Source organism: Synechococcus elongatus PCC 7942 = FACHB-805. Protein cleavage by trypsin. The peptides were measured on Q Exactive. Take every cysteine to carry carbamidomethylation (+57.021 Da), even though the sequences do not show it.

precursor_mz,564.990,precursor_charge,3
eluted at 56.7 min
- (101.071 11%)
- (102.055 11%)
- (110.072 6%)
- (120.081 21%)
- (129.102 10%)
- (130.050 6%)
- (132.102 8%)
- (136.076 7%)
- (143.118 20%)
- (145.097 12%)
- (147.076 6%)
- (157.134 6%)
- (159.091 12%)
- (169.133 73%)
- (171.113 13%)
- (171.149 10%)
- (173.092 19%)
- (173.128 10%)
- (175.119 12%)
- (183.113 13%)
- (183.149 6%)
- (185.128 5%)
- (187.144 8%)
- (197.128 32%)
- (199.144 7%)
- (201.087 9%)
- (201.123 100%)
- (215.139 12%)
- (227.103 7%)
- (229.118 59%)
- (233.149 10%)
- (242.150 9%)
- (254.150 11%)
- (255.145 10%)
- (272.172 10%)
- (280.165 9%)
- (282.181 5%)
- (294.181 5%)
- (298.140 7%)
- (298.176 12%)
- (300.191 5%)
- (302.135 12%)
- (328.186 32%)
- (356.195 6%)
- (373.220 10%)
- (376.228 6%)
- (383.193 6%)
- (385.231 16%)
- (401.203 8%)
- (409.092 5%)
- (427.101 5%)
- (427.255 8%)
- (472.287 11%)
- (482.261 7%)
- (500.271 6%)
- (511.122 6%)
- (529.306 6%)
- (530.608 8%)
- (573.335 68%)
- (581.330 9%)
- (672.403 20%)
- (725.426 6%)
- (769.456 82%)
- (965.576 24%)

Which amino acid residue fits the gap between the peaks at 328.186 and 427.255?
Difference 99.069, in line with valine (V) (residue mass 99.068).

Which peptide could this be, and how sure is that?
DIVVTAEPVPVTVTPR
Chance of being right: 99%

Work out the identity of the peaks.
  175.119 y1
  272.172 y2
  373.220 y3
  472.287 y4
  573.335 y5
  672.403 y6
  769.456 y7
  385.231 y7++
  965.576 y9
  229.118 b2
  328.186 b3
  427.255 b4
  255.145 y2-NH3
  356.195 y3-NH3
  376.228 y7-H2O++
  581.330 b6-H2O
  201.123 a2
  300.191 a3
  145.097 internal TA-CO
  169.133 internal PV-CO
  171.149 internal VV-CO
  173.092 internal TA
  197.128 internal PV
  199.144 internal VV
  201.087 internal AE
  227.103 internal EP
  280.165 internal PVT-H2O
  294.181 internal PVP
  298.140 internal AEP
  298.176 internal PVT
  302.135 internal TAE
  401.203 internal VTAE
  102.055 Imm-E

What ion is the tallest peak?
At m/z 201.123: a2, corresponding to the first 2 residues (DI), charge 1+, minus CO.

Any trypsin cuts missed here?
Zero missed sites.

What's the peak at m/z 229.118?
m/z 229.118, ion b2, the first 2 residues (DI), charge 1+.

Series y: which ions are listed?
y1, y2, y3, y4, y5, y6, y7 and y9.